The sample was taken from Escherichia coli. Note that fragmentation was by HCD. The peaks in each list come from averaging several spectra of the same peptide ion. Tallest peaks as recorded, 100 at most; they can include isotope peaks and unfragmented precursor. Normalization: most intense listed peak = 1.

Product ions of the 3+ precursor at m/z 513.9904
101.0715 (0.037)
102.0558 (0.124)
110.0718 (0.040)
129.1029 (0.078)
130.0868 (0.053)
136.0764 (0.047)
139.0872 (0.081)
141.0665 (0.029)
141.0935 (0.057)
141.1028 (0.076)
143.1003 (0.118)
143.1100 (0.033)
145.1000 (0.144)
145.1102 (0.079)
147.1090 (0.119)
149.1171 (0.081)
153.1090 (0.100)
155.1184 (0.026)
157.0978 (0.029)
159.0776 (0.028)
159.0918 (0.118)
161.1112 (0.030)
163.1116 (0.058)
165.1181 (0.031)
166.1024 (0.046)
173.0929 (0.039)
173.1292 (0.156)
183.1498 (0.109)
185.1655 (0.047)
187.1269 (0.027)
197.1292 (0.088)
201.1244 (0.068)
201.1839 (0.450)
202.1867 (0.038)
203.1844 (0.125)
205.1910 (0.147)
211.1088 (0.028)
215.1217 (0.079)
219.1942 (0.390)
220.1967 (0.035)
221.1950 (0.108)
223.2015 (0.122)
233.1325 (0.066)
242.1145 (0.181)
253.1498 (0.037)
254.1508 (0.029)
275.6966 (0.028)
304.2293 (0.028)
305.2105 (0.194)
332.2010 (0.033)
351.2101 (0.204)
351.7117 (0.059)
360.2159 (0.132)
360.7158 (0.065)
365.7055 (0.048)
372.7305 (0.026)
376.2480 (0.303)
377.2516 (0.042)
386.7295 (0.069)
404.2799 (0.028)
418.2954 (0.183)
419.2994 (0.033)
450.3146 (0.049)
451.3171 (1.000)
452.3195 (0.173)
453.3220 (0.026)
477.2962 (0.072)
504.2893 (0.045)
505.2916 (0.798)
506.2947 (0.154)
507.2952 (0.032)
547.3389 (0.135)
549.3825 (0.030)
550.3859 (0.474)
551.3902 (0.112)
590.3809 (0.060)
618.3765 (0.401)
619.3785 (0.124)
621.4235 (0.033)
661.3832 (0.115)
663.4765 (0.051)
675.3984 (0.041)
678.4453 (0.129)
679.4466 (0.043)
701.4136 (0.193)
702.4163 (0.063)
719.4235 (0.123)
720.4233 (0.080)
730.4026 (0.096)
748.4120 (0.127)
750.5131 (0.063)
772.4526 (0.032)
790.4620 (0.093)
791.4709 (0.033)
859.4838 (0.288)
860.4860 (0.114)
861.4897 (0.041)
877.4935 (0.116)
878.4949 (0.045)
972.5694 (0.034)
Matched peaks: y1 +K[iTRAQ8plex] (451.32), y2 +V (550.39), y2++ (275.70), y3 +L (663.48), b1 +[iTRAQ8plex]-A (376.25), b2 +E (505.29), b3 +I (618.38), b4 +T (719.42), b5 +A (790.46), b6 +S (877.49), b4-H2O (701.41), b5-H2O (772.45), b6-H2O (859.48), b7-H2O (972.57), a2 (477.30), a3 (590.38), internal AS-H2O (141.07), internal TA-CO (145.10), internal AS (159.08), internal TA (173.09), internal SL-CO (173.13), internal SL (201.12), E immonium (102.06), cleaved tag (305.21), b1 iso1 (377.25), y1 iso1 (452.32), y1 iso2 (453.32), b2 iso1 (506.29), b2 iso2 (507.30), y2 iso1 (551.39), b3 iso1 (619.38), b4-H2O iso1 (702.42), b4 iso1 (720.42), b5 iso1 (791.47), b6-H2O iso1 (860.49), b6-H2O iso2 (861.49), b6 iso1 (878.49)
Candidate: [iTRAQ8plex]-AEITASLVK[iTRAQ8plex] (secure)
PTMs: an iTRAQ 8-plex tag on the N-terminus and an iTRAQ 8-plex tag on K9
Monoisotopic mass: 1538.9493 Da
Matched intensity: 53%
Bonds covered: 8 of 8
Protein's organism: Escherichia coli